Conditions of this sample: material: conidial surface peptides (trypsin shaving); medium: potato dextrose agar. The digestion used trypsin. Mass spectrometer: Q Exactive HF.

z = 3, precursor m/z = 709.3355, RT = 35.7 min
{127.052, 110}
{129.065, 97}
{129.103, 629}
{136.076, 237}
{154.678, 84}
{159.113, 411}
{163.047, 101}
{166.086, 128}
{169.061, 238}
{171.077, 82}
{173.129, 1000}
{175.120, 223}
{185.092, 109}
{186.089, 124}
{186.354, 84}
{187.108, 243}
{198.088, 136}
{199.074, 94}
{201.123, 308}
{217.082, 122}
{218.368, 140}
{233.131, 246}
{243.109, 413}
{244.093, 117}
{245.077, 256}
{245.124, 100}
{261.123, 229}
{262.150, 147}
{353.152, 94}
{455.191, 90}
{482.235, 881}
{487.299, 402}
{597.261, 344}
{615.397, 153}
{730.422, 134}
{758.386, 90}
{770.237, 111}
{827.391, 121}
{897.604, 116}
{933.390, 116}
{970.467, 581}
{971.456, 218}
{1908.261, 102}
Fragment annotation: 175.12 = y1 +R | 262.15 = y2 +S | 482.24 = y4 +YG | 597.26 = y5 +D | 970.47 = y8 +PYI | 827.39 = y14++ | 244.09 = b3 +EGG | 245.12 = y2-NH3 | 169.06 = b2-H2O | 455.19 = b5-H2O | 243.11 = int. GGQ | 136.08 = Y immonium
Call: EGGQTSQRPSQPYIDYGSR
Est. probability: 90%
Mass error: +1.0 ppm | Backbone bonds with an ion: 7 of 18 | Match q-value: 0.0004 | Residues whose order the peaks leave open: E1-G3, Q4-T5, S6-Q11, P12-I14, Y16-G17